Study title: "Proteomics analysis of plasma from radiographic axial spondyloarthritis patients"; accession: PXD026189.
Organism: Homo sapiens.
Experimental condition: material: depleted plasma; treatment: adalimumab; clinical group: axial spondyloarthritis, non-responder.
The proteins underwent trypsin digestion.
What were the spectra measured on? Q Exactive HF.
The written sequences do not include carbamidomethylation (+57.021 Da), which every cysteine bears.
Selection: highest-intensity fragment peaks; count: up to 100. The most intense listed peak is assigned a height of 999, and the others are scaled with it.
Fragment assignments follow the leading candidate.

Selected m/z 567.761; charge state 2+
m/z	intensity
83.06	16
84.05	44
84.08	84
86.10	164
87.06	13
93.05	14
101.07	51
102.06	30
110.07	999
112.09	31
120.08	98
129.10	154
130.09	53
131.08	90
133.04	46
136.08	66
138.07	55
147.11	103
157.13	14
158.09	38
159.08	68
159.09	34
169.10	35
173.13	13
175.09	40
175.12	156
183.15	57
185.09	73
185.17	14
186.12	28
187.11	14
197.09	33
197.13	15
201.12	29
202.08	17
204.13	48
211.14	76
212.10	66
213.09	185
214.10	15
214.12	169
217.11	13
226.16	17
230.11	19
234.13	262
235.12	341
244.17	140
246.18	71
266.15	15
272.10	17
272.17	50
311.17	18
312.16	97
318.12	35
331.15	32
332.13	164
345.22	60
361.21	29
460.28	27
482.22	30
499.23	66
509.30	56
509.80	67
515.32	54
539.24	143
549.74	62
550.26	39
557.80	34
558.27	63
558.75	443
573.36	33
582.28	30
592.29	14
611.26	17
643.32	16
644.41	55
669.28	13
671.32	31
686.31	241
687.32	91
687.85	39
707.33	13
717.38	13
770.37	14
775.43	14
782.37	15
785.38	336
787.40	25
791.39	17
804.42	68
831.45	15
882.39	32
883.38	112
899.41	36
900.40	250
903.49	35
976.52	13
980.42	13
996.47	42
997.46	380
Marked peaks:
mz,ion
175.12,y1
482.22,y3
539.24,y4
686.31,y5
785.38,y6
900.40,y7
997.46,y8
499.23,y8^2+
235.12,b2
158.09,y1-NH3
318.12,y2-NH3
669.28,y5-NH3
883.38,y7-NH3
980.42,y8-NH3
217.11,b2-H2O
332.13,b3-H2O
782.37,b7-H2O
558.75,parent-H2O^2+
185.09,internal PN[+0.9840]-CO
213.09,internal PN[+0.9840]
312.16,internal PN[+0.9840]V
110.07,imm(H)
112.09,imm(R-NH3)
120.08,imm(F)
133.04,imm(C(cam))
Suggested sequence: HPN[+0.9840]VFGFCR
Match confidence: 99%
Alternatives: none found
Modifications: deamidation on N3; Theoretical neutral mass: 1133.5076 Da; Bond coverage: 7 of 8; Source protein: Histidine-rich glycoprotein (HRG, P04196); Residues: 211-219; Measured neutral mass: 1133.507 Da; Residues the ladder does not order: F7-C8